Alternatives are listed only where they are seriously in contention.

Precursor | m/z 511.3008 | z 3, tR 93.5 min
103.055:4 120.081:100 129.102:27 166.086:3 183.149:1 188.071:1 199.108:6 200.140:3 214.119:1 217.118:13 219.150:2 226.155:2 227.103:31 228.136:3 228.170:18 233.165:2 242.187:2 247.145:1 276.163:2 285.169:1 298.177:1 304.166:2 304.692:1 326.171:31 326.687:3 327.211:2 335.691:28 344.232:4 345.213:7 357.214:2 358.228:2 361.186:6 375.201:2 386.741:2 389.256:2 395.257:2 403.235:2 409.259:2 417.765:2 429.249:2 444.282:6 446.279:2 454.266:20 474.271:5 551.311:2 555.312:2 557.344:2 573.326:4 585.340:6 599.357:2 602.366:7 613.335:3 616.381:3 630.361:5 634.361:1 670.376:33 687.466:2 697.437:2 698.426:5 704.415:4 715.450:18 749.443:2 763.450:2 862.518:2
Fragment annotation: 217.12 = y2 | 345.21 = y3 | 444.28 = y4 | 573.33 = y5 | 670.38 = y6 | 335.69 = y6^2 | 242.19 = b2 | 389.26 = b3 | 602.37 = b5 | 715.45 = b6 | 358.23 = b6^2 | 862.52 = b7 | 199.11 = y2-H2O | 555.31 = y5-H2O | 326.69 = y6-H2O^2 | 585.34 = b5-NH3 | 697.44 = b6-H2O | 698.43 = b6-NH3 | 200.14 = internal NL-CO | 214.12 = internal VN | 219.15 = internal FV-CO | 226.16 = internal KP | 227.10 = internal PE | 228.14 = internal NL | 228.17 = internal VK | 247.15 = internal FV | 326.17 = internal PEV | 357.21 = internal EVK | 361.19 = internal FVN | 375.20 = internal NLF | 454.27 = internal PEVK | 474.27 = internal FVNL | 120.08 = imm F
Rank 1: IKFVNLFPEVKPT
Certainty: 99%
Monoisotopic mass: 1530.8810 Da; Mass error: -0.3 ppm; Cleavages seen: 9 of 12; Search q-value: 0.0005; Measured neutral mass: 1530.881 Da; Order not fixed by the main ion series: I1-K2, V4-N5, P12-T13

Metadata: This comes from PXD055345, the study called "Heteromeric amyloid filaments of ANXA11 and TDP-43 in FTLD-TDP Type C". organism=Homo sapiens. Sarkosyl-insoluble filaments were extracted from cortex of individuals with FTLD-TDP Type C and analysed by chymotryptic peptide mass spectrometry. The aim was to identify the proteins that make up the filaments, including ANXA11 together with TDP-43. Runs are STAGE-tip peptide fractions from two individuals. Recorded for this sample: material: prefrontal cortex, sarkosyl-insoluble filament extract; clinical group: FTLD-TDP type C; extract: sarkosyl-insoluble, chymotrypsin digest; fraction: 3. For digestion, chymotrypsin was used. How were the spectra acquired? On Q Exactive Plus, using HCD.